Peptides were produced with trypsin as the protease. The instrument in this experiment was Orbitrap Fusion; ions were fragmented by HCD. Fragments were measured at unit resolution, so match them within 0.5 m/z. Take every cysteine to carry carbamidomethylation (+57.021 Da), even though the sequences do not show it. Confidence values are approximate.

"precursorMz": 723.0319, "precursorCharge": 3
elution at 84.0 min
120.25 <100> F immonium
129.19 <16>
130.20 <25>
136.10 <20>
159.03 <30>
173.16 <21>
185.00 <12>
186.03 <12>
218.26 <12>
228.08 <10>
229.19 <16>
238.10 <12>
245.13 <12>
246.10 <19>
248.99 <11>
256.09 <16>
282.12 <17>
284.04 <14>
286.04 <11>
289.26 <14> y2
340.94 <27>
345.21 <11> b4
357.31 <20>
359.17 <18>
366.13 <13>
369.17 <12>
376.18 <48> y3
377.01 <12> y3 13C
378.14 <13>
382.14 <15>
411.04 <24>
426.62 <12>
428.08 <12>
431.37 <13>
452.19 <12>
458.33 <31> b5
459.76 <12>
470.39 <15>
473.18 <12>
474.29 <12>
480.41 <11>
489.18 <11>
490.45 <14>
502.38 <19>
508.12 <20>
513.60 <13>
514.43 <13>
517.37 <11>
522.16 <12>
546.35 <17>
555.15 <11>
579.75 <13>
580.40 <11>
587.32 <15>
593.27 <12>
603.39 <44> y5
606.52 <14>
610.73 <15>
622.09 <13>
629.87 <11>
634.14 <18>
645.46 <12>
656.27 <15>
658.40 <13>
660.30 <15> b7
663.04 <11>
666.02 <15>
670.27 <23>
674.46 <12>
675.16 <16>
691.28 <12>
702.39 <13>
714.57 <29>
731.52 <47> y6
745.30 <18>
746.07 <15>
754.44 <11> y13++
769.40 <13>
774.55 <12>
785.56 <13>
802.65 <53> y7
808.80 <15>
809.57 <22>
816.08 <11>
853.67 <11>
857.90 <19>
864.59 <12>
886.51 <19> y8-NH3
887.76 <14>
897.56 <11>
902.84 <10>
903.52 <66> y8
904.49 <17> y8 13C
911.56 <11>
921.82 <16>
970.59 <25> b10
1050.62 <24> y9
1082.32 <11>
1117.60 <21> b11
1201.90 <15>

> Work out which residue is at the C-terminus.
It is arginine (R).

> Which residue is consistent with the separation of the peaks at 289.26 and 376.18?
The residue matching the gap of 86.92 is serine (S), residue mass 87.03.

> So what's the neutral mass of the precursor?
2166.074 Da, i.e. (m/z − 1.00728) × 3.

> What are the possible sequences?
- VSSALDSPVNFFTAQNLSNR [almost certain]

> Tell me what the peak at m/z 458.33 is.
The signal at m/z 458.33 is annotated b5: the first 5 residues (VSSAL), charge 1+.

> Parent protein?
Flagellin (BK022_22725, A0A1S1NW40), residues 38 to 57; the same sequence is also encoded elsewhere (other genes: 2).

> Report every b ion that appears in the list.
b4, b5, b7, b10 and b11.

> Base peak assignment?
At m/z 120.25 the ion is F immonium, which denotes the immonium ion of phenylalanine.